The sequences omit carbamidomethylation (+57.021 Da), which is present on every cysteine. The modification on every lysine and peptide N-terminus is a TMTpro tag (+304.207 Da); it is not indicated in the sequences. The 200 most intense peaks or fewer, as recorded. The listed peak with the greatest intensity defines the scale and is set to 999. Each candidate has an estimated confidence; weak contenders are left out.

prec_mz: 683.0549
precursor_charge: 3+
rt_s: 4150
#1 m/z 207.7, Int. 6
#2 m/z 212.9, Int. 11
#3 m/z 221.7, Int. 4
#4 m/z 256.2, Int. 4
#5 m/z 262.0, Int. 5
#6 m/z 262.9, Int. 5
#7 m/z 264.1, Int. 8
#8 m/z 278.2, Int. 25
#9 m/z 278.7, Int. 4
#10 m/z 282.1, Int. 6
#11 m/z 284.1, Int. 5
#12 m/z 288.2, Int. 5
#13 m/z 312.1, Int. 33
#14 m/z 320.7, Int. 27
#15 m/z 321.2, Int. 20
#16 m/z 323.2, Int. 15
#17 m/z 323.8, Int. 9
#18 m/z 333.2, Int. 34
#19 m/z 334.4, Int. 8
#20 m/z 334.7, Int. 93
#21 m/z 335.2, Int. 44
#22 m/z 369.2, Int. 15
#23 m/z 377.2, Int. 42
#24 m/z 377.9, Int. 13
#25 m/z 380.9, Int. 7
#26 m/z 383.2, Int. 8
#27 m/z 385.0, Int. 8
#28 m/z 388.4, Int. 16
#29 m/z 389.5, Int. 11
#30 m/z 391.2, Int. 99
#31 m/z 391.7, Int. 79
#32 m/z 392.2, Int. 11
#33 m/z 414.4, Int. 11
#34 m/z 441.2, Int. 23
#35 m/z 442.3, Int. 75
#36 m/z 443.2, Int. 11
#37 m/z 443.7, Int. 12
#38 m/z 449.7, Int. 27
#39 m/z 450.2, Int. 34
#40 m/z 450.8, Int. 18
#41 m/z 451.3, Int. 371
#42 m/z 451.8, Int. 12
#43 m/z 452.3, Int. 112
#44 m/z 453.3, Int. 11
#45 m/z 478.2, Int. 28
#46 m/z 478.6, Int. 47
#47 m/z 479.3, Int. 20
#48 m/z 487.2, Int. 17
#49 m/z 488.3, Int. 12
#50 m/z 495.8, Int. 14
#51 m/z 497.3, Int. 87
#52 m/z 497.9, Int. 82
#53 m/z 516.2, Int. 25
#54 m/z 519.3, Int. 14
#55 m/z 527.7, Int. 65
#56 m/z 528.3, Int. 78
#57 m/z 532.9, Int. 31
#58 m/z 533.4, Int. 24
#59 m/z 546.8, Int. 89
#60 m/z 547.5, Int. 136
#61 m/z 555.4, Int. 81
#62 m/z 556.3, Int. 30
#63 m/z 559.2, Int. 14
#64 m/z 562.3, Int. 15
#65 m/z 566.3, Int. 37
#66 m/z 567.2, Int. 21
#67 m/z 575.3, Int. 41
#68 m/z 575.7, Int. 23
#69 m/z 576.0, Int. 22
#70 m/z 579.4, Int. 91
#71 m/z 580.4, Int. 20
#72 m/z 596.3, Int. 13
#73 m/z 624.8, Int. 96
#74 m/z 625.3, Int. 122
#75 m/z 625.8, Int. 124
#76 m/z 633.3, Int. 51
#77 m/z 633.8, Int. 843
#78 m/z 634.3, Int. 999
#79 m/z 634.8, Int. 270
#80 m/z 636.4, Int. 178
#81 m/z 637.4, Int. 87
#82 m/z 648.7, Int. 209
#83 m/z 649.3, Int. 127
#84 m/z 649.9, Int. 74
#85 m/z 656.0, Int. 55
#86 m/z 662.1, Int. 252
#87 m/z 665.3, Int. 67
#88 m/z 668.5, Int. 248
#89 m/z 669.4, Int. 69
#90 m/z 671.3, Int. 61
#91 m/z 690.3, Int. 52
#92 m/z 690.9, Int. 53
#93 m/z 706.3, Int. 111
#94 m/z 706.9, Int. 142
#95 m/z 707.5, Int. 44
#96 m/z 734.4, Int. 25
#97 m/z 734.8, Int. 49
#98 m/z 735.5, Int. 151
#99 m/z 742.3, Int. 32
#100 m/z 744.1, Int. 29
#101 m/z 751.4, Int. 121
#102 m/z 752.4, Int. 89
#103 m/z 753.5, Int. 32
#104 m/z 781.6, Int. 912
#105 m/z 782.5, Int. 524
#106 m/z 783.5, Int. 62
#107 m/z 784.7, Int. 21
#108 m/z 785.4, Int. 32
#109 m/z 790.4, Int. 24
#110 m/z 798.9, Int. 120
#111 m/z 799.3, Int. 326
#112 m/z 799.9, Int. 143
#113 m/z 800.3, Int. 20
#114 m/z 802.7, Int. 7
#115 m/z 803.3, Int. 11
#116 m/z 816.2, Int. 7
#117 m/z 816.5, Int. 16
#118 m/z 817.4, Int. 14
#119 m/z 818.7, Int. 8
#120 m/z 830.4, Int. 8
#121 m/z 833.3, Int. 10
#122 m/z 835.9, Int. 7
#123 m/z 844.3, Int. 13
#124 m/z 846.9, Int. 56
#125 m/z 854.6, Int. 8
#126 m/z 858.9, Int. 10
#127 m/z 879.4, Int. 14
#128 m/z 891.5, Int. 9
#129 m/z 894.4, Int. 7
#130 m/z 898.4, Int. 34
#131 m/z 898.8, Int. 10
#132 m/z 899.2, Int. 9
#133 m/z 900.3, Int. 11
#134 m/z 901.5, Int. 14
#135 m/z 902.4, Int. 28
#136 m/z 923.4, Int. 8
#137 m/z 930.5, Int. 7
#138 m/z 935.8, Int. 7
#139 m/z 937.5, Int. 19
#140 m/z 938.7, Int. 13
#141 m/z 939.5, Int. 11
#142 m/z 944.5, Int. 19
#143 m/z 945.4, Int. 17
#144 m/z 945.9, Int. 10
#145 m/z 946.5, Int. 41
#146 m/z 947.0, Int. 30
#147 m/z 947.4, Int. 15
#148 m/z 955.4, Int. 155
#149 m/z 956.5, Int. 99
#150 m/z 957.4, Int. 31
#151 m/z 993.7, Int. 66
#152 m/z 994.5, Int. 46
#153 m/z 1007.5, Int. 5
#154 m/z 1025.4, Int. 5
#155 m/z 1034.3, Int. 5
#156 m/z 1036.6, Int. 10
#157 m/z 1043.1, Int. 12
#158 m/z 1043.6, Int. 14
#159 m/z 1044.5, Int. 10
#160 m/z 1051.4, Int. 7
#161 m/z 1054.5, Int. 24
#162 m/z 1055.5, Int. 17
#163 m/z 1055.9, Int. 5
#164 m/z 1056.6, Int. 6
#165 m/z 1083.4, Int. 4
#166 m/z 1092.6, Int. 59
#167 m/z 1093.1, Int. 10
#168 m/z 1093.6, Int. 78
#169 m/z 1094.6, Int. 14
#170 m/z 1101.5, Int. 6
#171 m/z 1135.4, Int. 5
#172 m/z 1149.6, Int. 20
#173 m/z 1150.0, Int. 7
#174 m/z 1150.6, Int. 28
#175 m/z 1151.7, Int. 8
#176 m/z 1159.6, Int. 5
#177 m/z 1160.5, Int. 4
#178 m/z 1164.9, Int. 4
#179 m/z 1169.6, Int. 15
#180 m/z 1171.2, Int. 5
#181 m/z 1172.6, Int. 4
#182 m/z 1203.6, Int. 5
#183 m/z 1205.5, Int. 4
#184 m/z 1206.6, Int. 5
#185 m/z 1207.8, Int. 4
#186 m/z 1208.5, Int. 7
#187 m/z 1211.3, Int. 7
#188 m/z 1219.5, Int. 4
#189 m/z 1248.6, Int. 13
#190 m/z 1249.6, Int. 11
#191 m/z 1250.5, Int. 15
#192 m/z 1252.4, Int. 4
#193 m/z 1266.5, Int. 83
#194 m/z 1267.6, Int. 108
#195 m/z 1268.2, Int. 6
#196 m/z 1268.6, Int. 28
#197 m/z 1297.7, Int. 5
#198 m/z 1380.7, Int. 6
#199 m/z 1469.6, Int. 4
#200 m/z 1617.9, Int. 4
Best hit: HLIIPDVGM[Oxidation]DGQK
How sure: firm, 99%
Runners-up: none
Mods: oxidation on M9
Elemental formula: C78[13C]14H153N19[15N]4O26S
Calculated mass: 2046.1429 Da
Precursor error: -0.0 ppm
Share of listed intensity explained: 52%
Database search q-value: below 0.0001
Observed mass: 2046.143 Da
Fragment assignments:
ion	m/z
y1+	451.3
y2+	579.4
y3+	636.4
y4+	751.4
y5+	898.4
y6+	955.4
y6++	478.2
y7+	1054.5
y7++	527.7
y9+	1266.5
y9++	634.3
y10++	690.3
b1+	442.3
b2+	555.4
b2++	278.2
b3+	668.5
b3++	334.7
b4+	781.6
b4++	391.2
b6+	993.7
b6++	497.3
b7+	1092.6
b7++	546.8
b8+	1149.6
b8++	575.3
b9++	648.7
b10++	706.3
b11++	734.8
b12++	799.3
y4-NH3+	734.4
y9-H2O++	624.8
b8-H2O++	566.3
b1+ iso1	443.2
b2+ iso1	556.3
y2+ iso1	580.4
y3+ iso1	637.4
b3+ iso1	669.4
b4+ iso1	782.5
y6+ iso1	956.5
b6+ iso1	994.5
y7+ iso1	1055.5

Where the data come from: Species of origin: Streptomyces formicae. Protease used: trypsin. Instrument used: Orbitrap Eclipse. Fragmentation used: CID. Low-resolution MS/MS; allow 0.5 m/z on fragment masses.